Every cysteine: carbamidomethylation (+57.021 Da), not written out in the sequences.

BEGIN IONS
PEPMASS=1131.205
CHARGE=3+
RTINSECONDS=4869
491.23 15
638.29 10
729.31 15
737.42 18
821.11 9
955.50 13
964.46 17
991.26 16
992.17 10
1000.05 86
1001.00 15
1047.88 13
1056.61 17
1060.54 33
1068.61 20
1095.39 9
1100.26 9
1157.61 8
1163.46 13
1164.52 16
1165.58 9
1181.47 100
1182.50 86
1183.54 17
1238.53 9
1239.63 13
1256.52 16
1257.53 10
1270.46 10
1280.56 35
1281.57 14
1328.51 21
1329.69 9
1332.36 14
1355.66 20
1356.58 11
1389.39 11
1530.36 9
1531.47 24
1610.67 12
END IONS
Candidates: {"ASGADDVLDNAQVVDSLEQALVGCNLVM[+15.9949]GTSAR": 0.90}
Mods: oxidation on M28 | Share of listed intensity explained: 74% | Backbone bonds with an ion: 12 of 32 | Organism: Pseudomonas putida | Order taken from the database: A1-L8, D9-Q12, D15-A20, G23-C24, N25-L26, G29-T30, S31-R33
What each peak is:
y11	1181.47
b20^2	1000.05
y11 iso1	1182.50
y12	1280.56
b26^2	1328.51
b14	1355.66
y20^2	1068.61
y7	737.42
b21^2	1056.61
y9	964.46
b13	1256.52
y11-17	1164.52
b8	729.31
y5	491.23
y12 iso1	1281.57
y25^2	1332.36
y11-18	1163.46
b19-18^2	955.50
b14 iso1	1356.58
b13 iso1	1257.53
y6	638.29
b30^2	1530.36
y11-17 iso1	1165.58
b13-18	1238.53
b12	1157.61

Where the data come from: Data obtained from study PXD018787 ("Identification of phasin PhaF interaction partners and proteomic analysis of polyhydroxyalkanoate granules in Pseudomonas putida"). The sample is from Pseudomonas putida KT2440. Recorded for this sample: strain: KT2440; material: soluble cell lysate, Ni-Sepharose eluate; treatment: His6-PhaF bait pull-down; medium: M63 nitrogen-limited minimal medium with 15 mM sodium octanoate; time: 24 hours; extract: Ni-Sepharose affinity elution. Cleaved with trypsin. Instrument used: LTQ Orbitrap Velos. Fragmentation used: CID. Fragment masses are of low resolution, good to about 0.5 m/z.